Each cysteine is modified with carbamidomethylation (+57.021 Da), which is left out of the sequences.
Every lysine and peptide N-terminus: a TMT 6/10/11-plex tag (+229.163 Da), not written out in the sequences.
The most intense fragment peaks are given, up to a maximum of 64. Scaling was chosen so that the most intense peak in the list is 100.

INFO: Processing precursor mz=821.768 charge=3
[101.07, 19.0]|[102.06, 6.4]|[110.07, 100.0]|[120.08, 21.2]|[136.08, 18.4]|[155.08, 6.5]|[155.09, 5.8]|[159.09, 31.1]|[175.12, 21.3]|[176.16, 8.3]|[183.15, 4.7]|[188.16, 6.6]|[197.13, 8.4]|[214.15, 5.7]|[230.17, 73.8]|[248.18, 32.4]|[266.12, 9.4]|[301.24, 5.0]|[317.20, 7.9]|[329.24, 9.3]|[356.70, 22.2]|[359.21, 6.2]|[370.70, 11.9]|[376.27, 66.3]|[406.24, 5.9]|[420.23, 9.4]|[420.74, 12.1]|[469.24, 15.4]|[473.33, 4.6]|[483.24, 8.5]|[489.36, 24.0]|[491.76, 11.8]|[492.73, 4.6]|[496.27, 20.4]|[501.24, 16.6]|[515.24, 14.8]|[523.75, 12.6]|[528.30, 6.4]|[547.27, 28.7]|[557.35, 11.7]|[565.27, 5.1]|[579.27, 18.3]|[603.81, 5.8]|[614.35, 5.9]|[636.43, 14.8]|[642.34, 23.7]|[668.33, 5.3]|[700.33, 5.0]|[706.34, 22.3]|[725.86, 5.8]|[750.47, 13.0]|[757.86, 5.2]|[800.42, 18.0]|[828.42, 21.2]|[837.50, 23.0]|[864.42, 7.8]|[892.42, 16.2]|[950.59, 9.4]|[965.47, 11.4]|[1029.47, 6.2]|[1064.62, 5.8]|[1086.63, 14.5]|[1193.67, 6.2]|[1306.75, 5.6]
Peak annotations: 376.27 = y1 +K, 489.36 = y2 +I, 636.43 = y3 +F, 750.47 = y4 +N, 837.50 = y5 +S, 950.59 = y6 +L, 1064.62 = y7 +N, 1193.67 = y8 +E, 1306.75 = y9 +L, 317.20 = b1 +S, 706.34 = b4 +M(ox)QN, 892.42 = b5 +W, 1029.47 = b6 +H, 515.24 = b6++, 579.27 = b7++ +Q, 700.33 = b9++ +LE, 528.30 = b3-CH4SO, 642.34 = b4-CH4SO, 828.42 = b5-CH4SO, 965.47 = b6-CH4SO, 864.42 = a5, 266.12 = internal HQ, 101.07 = imm Q, 102.06 = imm E, 110.07 = imm H, 120.08 = imm F, 159.09 = imm W, 230.17 = whole tag
Sequence: SM(ox)QNWHQLENLSNFIK
Match confidence: confident, 99%
Mods: oxidation on M2 | Elemental formula: C104[13C]8H173N27[15N]2O31S | Calculated monoisotopic mass: 2462.2782 Da | Matched intensity: 60% | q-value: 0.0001 | Protein: Calponin-2 (CNN2, Q99439) | Protein's organism: Homo sapiens | Observed mass: 2462.282 Da | Residues the ladder does not order: M2-N4

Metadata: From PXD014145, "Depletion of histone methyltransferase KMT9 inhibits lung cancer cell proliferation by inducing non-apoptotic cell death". This one is from Homo sapiens. Experimental condition: strain: A549; material: cells; time: 3 days after transfection; medium: DMEM with 10% fetal calf serum; mixed conditions: siControl and siKMT9alpha knock-down, 4 replicates each. Enzyme used for proteolysis: trypsin. The instrument was Q Exactive, and the fragmentation method was HCD.